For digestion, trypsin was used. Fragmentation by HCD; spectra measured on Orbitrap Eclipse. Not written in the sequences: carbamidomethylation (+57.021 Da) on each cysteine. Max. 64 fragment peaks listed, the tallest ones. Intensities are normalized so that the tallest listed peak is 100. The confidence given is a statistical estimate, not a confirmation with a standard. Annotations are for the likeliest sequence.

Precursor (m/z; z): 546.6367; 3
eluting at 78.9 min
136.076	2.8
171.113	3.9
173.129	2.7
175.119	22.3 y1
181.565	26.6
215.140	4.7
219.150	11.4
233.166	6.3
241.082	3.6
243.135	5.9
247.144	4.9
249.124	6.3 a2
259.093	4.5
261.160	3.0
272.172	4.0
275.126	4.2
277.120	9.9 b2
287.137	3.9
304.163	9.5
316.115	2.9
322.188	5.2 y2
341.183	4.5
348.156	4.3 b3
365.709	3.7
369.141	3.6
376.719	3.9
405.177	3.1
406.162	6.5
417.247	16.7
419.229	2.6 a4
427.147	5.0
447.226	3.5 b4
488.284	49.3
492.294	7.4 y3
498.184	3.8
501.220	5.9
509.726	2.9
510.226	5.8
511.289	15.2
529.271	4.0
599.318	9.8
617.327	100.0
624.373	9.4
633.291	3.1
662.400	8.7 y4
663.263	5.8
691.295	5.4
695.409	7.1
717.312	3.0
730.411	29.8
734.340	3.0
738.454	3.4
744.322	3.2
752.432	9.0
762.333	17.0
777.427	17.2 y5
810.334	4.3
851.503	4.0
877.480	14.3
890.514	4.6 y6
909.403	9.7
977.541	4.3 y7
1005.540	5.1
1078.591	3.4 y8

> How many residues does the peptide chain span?
13 residues long.

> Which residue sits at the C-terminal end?
R = arginine.

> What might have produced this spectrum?
* FEAVLTSLDK(+42.01)K(+42.01)FR - 90%

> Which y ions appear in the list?
y1, y2, y3, y4, y5, y6, y7 and y8.

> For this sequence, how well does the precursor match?
By calculation the m/z is 546.6348, which means an error of +3.5 ppm.

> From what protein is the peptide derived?
Protein BNI1 (BNI1, P41832), residues 468 to 480.